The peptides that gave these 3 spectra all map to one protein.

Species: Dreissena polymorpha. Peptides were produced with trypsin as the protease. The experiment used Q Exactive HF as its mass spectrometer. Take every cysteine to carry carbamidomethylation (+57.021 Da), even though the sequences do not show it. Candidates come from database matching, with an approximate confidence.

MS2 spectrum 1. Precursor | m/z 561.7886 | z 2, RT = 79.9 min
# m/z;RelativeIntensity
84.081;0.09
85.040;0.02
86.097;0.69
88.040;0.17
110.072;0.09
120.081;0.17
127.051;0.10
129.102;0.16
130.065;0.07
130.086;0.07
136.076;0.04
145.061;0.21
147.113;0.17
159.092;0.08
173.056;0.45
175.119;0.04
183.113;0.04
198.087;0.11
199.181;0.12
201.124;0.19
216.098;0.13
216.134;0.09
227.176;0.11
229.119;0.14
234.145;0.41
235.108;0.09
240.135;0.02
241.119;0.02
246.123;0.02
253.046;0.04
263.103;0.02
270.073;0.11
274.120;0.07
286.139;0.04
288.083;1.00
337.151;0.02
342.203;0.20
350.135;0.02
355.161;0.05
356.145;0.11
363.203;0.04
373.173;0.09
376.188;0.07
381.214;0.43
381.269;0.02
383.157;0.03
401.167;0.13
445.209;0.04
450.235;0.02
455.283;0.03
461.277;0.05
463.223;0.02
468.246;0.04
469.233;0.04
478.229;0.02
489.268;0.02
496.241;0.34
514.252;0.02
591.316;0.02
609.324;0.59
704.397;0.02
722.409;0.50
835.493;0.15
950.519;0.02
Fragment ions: 147.113 -> y1 +K | 234.145 -> y2 +S | 381.214 -> y3 +F | 496.241 -> y4 +D | 609.324 -> y5 +L | 722.409 -> y6 +L | 835.493 -> y7 +L | 950.519 -> y8 +D | 173.056 -> b2 +DG | 288.083 -> b3 +D | 401.167 -> b4 +L | 514.252 -> b5 +L | 129.102 -> y1-H2O | 130.086 -> y1-NH3 | 216.134 -> y2-H2O | 363.203 -> y3-H2O | 478.229 -> y4-H2O | 591.316 -> y5-H2O | 704.397 -> y6-H2O | 270.073 -> b3-H2O | 383.157 -> b4-H2O | 88.040 -> a1 | 145.061 -> a2 | 373.173 -> a4 | 199.181 -> internal LL-CO | 201.124 -> internal DL-CO | 227.176 -> internal LL | 229.119 -> internal DL | 235.108 -> internal FS | 263.103 -> internal DF | 286.139 -> internal GDL | 342.203 -> internal DLL | 350.135 -> internal DFS | 376.188 -> internal LDF | 455.283 -> internal DLLL | 489.268 -> internal LLDF | 84.081 -> Imm-K-NH3 | 86.097 -> Imm-L/I | 120.081 -> Imm-F
Rank 1: DGDLLLDFSK (99%)

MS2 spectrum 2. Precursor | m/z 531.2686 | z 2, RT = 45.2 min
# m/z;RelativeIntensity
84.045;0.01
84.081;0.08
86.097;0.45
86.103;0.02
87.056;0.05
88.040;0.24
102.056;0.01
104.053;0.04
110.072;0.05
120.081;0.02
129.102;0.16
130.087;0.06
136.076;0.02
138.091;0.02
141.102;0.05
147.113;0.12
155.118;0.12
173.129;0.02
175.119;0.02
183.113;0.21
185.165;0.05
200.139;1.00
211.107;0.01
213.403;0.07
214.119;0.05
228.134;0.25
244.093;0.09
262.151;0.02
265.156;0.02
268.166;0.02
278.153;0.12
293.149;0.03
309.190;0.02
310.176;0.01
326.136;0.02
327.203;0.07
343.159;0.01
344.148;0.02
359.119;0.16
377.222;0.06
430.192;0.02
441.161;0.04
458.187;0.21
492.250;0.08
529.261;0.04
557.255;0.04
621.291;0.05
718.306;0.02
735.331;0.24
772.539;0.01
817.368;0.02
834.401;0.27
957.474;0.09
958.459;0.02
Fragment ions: 147.113 -> y1 +K | 278.153 -> y2 +M | 377.222 -> y3 +V | 492.250 -> y4 +D | 621.291 -> y5 +E | 735.331 -> y6 +N | 834.401 -> y7 +V | 228.134 -> b2 +NL | 327.203 -> b3 +V | 129.102 -> y1-H2O | 130.087 -> y1-NH3 | 718.306 -> y6-NH3 | 817.368 -> y7-NH3 | 211.107 -> b2-NH3 | 309.190 -> b3-H2O | 310.176 -> b3-NH3 | 87.056 -> a1 | 200.139 -> a2 | 214.119 -> internal VN | 244.093 -> internal NE | 343.159 -> internal VNE | 359.119 -> internal NED | 458.187 -> internal VNED | 84.045 -> Imm-E-H2O | 84.081 -> Imm-K-NH3 | 86.097 -> Imm-L/I | 88.040 -> Imm-D | 102.056 -> Imm-E | 104.053 -> Imm-M
Rank 1: NLVNEDVMK (99%)

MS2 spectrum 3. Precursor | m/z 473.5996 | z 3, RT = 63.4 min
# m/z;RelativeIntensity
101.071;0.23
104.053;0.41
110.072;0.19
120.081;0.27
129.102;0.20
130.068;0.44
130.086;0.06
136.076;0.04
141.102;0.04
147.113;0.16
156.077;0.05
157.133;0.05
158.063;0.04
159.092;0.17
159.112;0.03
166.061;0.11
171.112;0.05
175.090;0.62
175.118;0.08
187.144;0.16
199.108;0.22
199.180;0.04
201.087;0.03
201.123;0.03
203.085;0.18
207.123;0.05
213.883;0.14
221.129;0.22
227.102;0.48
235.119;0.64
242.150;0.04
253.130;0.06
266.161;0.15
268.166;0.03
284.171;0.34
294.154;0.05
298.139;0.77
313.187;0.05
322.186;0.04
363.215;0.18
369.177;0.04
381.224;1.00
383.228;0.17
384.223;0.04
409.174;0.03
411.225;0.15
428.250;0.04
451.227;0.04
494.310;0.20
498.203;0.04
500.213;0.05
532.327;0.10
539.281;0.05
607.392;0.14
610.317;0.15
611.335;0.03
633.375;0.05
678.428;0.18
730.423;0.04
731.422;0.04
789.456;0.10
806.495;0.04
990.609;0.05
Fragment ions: 147.113 -> y1 +K | 284.171 -> y2 +H | 381.224 -> y3 +P | 494.310 -> y4 +L | 607.392 -> y5 +I | 678.428 -> y6 +A | 806.495 -> y7 +Q | 990.609 -> y9 +AI | 203.085 -> b2 +MA | 500.213 -> b5 +PEA | 129.102 -> y1-H2O | 130.086 -> y1-NH3 | 266.161 -> y2-H2O | 363.215 -> y3-H2O | 789.456 -> y7-NH3 | 175.090 -> a2 | 298.139 -> internal APE | 313.187 -> internal AIQ | 369.177 -> internal APEA | 384.223 -> internal AIQA | 411.225 -> internal PEAI | 539.281 -> internal PEAIQ | 610.317 -> internal PEAIQA | 101.071 -> Imm-Q | 104.053 -> Imm-M | 110.072 -> Imm-H
Rank 1: MAPEAIQAILPHK (99%)

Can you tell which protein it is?
Glucose-6-phosphate isomerase (DPMN_173383, A0A9D4E2K9).

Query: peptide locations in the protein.
DGDLLLDFSK (53-62), NLVNEDVMK (63-71), MAPEAIQAILPHK (459-471).

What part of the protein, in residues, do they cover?
Covered residues: 32/559 (6%).